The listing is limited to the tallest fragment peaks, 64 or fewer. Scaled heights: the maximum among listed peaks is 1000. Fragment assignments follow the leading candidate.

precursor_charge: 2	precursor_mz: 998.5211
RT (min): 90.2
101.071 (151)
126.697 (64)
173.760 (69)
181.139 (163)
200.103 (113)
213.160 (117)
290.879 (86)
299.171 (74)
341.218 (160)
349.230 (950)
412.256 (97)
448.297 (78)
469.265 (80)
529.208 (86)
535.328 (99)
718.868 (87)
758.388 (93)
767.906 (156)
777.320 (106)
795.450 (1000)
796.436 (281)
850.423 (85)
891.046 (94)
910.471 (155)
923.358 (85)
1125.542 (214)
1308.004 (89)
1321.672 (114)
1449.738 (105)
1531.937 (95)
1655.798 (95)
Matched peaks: y7 = 795.45, y3 = 349.23, y1 = 181.14, b3 = 341.22, y8 = 910.47, Imm-Q = 101.07, b2 = 213.16, int. QA = 200.10, y13-CH4SO = 1449.74, y5 = 535.33, b4 = 412.26, y15 = 1655.80, b7 = 758.39, y4 = 448.30, int. VQA = 299.17
Candidate: LVQAAQM[Oxidation]LQSDPYSVPAR[Label:13C(6)]
Reliability: 0.99
PTMs: oxidation on M7 and a heavy SILAC label on R18; Chemical formula: C80[13C]6H140N24O28S; Error: +4.3 ppm; Explained intensity: 66%; Cleavages seen: 10 of 17; Order taken from the database: L1-V2, A5-M7, L8-S10, P12-Y13, P16-A17

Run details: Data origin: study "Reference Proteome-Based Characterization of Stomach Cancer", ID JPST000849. The sample derives from Homo sapiens. Sample details: strain: MKN-74; material: cells; health: stomach cancer; fraction: fraction 7. Proteolytic enzyme: trypsin. Instrument = Q Exactive; fragmentation = HCD.